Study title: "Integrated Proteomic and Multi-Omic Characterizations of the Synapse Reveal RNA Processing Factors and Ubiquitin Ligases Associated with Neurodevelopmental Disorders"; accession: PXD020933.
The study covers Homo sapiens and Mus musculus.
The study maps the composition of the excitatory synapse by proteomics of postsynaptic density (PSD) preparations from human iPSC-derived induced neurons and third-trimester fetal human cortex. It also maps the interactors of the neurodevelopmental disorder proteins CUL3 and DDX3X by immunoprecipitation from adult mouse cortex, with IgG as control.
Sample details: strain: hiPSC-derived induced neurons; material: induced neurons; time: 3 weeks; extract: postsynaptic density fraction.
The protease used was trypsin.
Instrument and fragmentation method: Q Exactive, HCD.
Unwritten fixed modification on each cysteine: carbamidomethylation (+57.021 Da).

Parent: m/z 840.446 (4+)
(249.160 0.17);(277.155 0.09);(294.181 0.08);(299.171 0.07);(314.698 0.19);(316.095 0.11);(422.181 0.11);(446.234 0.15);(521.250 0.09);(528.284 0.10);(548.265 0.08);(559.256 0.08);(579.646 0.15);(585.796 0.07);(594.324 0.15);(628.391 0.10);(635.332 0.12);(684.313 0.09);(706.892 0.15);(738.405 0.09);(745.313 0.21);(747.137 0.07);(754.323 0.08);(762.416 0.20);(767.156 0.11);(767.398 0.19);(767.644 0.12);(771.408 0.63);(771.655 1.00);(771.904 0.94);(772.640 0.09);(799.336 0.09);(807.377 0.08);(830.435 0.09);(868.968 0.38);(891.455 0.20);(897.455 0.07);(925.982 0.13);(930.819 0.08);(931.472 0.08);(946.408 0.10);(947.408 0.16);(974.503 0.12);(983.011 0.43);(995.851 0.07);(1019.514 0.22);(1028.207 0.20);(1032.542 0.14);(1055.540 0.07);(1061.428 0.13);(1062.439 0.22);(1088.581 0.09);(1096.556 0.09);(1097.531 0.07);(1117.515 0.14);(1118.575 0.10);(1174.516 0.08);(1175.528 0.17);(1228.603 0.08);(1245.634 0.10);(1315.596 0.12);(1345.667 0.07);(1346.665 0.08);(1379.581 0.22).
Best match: YLPPVVGGSPAEQVNNPELKVDASGPDVPTRR
ID confidence: highly likely
Mods: none
Molecular formula: C147H236N42O48
Matched intensity: 52%
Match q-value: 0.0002
Source protein: Glypican-2 (GPC2, Q8N158)
Species: Homo sapiens
Fragment matches: 628.391 y(5), 314.698 y(5) 2+, 528.284 y(10) 2+, 585.796 y(11) 2+, 635.332 y(12) 2+, 868.968 y(16) 2+, 579.646 y(16) 3+, 925.982 y(17) 2+, 983.011 y(18) 2+, 1032.542 y(19) 2+, 830.435 y(23) 3+, 1345.667 y(26) 2+, 897.455 y(26) 3+, 995.851 y(29) 3+, 747.137 y(29) 4+, 1028.207 y(30) 3+, 771.408 y(30) 4+, 277.155 b(2), 974.503 y(18)-NH3 2+, 249.160 a(2), 294.181 int PPV, 771.655 y(30) 4+ isotope, 771.904 y(30) 4+ 2nd isotope